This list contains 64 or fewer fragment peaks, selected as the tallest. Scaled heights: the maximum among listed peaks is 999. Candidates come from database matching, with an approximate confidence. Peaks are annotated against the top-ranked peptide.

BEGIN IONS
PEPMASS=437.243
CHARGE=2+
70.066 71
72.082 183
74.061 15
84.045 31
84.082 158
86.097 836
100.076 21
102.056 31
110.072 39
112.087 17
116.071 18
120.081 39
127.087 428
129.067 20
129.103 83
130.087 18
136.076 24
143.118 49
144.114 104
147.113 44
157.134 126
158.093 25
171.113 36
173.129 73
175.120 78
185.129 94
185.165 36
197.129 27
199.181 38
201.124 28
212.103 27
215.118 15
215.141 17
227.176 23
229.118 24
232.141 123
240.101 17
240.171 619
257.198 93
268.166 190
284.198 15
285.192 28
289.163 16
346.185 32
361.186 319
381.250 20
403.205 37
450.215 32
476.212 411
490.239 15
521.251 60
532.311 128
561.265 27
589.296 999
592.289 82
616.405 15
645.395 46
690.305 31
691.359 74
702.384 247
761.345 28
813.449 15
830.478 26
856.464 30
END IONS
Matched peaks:
  175.120 y1
  232.141 y2
  361.186 y3
  476.212 y4
  589.296 y5
  702.384 y6
  285.192 b2
  158.093 y1-NH3
  268.166 b2-NH3
  381.250 b3-NH3
  144.114 a1
  257.198 a2
  199.181 int LL-CO
  201.124 int LD-CO
  227.176 int LL
  229.118 int LD
  84.045 imm(E-H2O)
  86.097 imm(L/I)
  102.056 imm(E)
  112.087 imm(R-NH3)
Assignment: K[+43.0058]LLDEGR
Confidence in the match: 0.90
Elemental formula: C36H64N12O13; Monoisotopic mass: 872.4716 Da; Explained intensity: 55%; Bonds covered: 6 of 6

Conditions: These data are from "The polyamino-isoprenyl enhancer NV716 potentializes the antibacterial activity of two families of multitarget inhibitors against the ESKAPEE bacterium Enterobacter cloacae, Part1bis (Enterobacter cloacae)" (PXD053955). The specimen is from Enterobacter cloacae. Recorded for this sample: strain: ATCC 23355; material: cell lysate; extract: streptavidin enrichment of click-labelled proteins. Cleaved with trypsin. The spectra were recorded on Q Exactive Plus. Charge deconvolution was applied to those fragments whose charge was readable.